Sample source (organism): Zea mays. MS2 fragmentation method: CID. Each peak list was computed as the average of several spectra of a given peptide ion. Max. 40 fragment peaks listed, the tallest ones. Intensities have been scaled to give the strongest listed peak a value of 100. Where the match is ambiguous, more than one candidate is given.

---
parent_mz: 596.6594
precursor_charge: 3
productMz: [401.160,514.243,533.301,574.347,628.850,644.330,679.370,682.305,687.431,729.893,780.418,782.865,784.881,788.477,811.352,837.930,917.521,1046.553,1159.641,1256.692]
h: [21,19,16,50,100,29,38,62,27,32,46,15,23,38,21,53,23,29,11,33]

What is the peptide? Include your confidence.
IDTTTPIEETIGELKK (confident)

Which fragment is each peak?
  514.243 b5-18
  574.347 y5
  628.850 y11^2
  679.370 y12^2
  687.431 y6
  729.893 y13^2
  780.418 y14^2
  788.477 y7
  837.930 y15^2
  917.521 y8
  1046.553 y9
  1159.641 y10
  1256.692 y11

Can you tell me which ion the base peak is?
The signal at m/z 628.850 is annotated y11^2: the last 11 residues (PIEETIGELKK), charge 2+.

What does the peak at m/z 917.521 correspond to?
At m/z 917.521 the ion is y8, which denotes the last 8 residues (ETIGELKK), charge 1+.

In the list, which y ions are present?
y5, y6, y7, y8, y9, y10, y11, y12, y13, y14 and y15.